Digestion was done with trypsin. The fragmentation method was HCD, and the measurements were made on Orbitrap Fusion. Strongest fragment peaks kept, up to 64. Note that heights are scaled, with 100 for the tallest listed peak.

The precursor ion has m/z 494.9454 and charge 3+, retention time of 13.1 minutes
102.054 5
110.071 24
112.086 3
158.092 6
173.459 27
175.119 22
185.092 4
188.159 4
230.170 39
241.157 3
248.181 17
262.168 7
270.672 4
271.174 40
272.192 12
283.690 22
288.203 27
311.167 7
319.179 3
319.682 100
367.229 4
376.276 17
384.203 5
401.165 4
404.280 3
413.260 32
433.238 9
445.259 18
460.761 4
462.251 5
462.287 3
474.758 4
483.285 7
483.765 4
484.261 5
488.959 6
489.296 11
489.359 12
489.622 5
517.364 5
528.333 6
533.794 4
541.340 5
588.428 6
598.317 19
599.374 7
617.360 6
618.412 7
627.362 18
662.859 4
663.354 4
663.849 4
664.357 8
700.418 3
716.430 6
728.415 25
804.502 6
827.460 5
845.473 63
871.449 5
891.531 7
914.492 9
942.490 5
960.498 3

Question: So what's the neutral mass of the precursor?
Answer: First m/z − 1.00728, then × 3: 1481.814 Da.

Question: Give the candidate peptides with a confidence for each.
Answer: [TMT6plex]-HRN[Deamidated]EVTVELR (confident, 99%)

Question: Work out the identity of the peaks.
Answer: 102.05 is E immonium | 110.07 is H immonium | 112.09 is R-NH3 immonium | 158.09 is y1-NH3+ | 175.12 is y1+ | 230.17 is cleaved tag | 262.17 is b2++ | 271.17 is y2-NH3+ | 288.20 is y2+ | 311.17 is b3-NH3++ | 319.68 is b3++ | 367.23 is b1+ | 384.20 is b4++ | 484.26 is b6++ | 533.79 is b7++ | 598.32 is b8++ | 617.36 is y5+ | 716.43 is y6+ | 827.46 is y7-H2O+ | 845.47 is y7+ | 942.49 is y8-H2O+ | 960.50 is y8+